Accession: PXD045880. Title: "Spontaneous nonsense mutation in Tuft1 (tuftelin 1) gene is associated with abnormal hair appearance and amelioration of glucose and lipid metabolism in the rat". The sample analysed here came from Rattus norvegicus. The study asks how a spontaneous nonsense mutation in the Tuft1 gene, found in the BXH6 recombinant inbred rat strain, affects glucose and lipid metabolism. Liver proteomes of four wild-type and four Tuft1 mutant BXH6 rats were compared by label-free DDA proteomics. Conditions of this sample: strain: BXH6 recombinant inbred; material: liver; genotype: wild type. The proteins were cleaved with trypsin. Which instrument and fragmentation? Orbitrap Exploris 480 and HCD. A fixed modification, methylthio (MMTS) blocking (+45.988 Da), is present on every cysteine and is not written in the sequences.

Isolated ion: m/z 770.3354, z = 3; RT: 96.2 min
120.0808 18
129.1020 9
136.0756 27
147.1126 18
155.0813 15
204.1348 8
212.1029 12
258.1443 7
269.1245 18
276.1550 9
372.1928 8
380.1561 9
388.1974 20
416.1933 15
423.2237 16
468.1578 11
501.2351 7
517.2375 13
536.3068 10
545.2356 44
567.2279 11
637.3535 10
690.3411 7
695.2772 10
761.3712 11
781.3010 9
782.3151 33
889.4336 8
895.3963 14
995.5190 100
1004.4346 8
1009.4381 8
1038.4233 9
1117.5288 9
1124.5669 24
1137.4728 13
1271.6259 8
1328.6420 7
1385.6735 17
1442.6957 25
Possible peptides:
- TGGTYGEDLGADYNLSQVCDGK - probable, 90%
Modified residues: only the fixed ones; Molecular formula: C95H145N25O38S2; Error: +9.5 ppm; Intensity explained: 30%; Backbone bonds with an ion: 10 of 21; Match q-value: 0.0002; Observed mass: 2307.984 Da
Fragment annotation:
- y1, 147.11
- y2, 204.13
- y4, 468.16
- y5, 567.23
- y6, 695.28
- y7, 782.32
- y8, 895.40
- y9, 1009.44
- b8, 781.30
- b12, 1137.47
- y1-18, 129.10
- y19-18(2+), 1038.42
- b11-18, 1004.43
- Imm-Y, 136.08